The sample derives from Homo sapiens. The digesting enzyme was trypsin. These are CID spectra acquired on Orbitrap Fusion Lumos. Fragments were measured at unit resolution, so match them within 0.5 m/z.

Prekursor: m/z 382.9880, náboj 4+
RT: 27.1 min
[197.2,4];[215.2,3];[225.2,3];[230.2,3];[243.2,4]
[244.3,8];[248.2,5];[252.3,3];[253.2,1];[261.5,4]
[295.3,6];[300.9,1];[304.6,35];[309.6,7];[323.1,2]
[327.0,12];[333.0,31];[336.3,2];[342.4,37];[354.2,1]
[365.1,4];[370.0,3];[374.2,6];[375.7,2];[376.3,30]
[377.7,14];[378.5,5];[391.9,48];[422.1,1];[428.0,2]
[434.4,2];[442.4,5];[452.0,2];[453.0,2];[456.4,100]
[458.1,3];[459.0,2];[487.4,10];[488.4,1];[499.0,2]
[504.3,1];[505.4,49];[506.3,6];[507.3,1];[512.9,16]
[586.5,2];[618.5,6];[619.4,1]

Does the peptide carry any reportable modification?
Yes. On the peptide: a TMT 6/10/11-plex tag on the N-terminus and a TMT 6/10/11-plex tag on K9.

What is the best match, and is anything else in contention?
1. (tmt)-TLSMLHLQK(tmt) (90%)

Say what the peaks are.
376.3	y1+ +K(tmt)
377.7	y4++ +HLQ
487.4	y2-NH3+
488.4	y2-NH3+ M+1

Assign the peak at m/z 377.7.
The ion at m/z 377.7 is y4++, corresponding to the last 4 residues (HLQK), charge 2+.

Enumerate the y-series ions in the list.
y1 and y4.